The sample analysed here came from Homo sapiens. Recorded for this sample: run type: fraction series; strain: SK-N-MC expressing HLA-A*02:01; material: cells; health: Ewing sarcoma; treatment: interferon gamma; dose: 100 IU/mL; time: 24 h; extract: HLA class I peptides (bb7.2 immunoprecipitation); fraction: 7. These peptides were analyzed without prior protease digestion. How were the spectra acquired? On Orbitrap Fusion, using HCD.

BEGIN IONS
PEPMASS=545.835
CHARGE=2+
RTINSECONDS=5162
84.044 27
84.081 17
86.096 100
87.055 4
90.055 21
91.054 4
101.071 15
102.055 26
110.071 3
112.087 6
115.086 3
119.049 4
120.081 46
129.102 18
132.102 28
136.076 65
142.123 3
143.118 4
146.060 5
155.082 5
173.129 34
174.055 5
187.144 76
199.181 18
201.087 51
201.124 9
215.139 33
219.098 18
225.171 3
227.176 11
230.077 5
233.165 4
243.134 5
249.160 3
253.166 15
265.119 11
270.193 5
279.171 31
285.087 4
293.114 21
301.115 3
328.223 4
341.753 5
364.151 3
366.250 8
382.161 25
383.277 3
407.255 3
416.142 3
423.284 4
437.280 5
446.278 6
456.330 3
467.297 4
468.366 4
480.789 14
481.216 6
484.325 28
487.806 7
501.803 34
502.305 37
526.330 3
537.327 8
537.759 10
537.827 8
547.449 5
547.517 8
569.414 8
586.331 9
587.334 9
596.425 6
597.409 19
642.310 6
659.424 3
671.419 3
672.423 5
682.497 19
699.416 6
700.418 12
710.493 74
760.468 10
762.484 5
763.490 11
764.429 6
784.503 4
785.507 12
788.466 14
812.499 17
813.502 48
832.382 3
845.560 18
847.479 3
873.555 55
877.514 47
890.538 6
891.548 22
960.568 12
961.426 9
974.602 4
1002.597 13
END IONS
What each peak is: 132.102 y1+, 279.171 y2+, 215.139 b2+, 586.331 b5+, 699.416 b6+, 812.499 b7+, 187.144 a2+, 671.419 a6+, 784.503 a7+, 537.327 prec-NH3++, 86.096 L/I immonium, 87.055 N immonium, 112.087 R-NH3 immonium, 120.081 F immonium, 537.827 prec-NH3++ iso1
Candidate: TLRNTILFL [tentative]; or SLQTRLIFL [speculative]
Probable second peptide in the scan: TLLRLLYEA [z=2] - 90.055 y1+, 219.098 y2+, 328.223 b3+, 382.161 y3+, 484.325 b4+, 597.409 b5+, 710.493 b6+, 764.429 y6+, 873.555 b7+, 877.514 y7+, 1002.597 b8+